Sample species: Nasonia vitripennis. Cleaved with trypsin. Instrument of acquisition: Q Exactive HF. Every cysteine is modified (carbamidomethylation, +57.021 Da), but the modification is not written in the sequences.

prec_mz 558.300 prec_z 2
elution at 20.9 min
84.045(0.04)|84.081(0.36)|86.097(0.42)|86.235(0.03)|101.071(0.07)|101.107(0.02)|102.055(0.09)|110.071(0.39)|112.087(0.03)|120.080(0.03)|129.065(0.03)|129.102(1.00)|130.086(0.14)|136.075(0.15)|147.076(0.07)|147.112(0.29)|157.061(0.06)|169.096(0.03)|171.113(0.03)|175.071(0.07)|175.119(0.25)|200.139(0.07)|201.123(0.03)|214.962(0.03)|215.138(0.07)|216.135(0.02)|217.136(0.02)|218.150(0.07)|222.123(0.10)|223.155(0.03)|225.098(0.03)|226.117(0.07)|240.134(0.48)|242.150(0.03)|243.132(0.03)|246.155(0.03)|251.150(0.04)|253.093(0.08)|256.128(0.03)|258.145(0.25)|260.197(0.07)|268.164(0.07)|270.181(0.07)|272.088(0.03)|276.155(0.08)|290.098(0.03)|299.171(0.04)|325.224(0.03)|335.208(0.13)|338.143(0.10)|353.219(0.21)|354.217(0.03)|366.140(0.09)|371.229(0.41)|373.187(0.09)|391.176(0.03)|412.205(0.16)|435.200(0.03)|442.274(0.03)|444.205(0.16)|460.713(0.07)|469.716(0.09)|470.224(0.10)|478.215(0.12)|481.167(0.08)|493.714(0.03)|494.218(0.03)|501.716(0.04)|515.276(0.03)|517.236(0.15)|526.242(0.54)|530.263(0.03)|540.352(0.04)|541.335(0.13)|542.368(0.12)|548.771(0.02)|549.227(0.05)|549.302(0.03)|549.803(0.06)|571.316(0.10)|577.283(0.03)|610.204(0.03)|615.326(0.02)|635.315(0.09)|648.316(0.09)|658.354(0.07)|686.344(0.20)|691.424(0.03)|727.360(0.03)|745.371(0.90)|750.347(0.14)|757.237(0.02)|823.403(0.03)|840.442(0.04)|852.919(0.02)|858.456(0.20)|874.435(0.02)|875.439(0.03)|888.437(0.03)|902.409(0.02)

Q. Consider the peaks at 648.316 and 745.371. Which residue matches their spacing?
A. Taking the difference yields 97.055, in agreement with proline (P), residue mass 97.053.

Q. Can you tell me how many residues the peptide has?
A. Residue count: 10.

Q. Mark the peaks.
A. 147.112 -> y1, 276.155 -> y2, 391.176 -> y3, 478.215 -> y4, 577.283 -> y5, 648.316 -> y6, 745.371 -> y7, 373.187 -> y7^2+, 858.456 -> y8, 258.145 -> b2, 371.229 -> b3, 840.442 -> b8, 129.102 -> y1-H2O, 130.086 -> y1-NH3, 727.360 -> y7-H2O, 240.134 -> b2-H2O, 353.219 -> b3-H2O, 102.055 -> a1, 549.302 -> prec-H2O^2+, 268.164 -> internal PAV, 470.224 -> internal PAVSD, 84.045 -> Imm-E-H2O, 84.081 -> Imm-K-NH3, 86.097 -> Imm-L/I, 101.107 -> Imm-K

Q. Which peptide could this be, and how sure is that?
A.
- EKLPAVSDEK, almost certain, 99%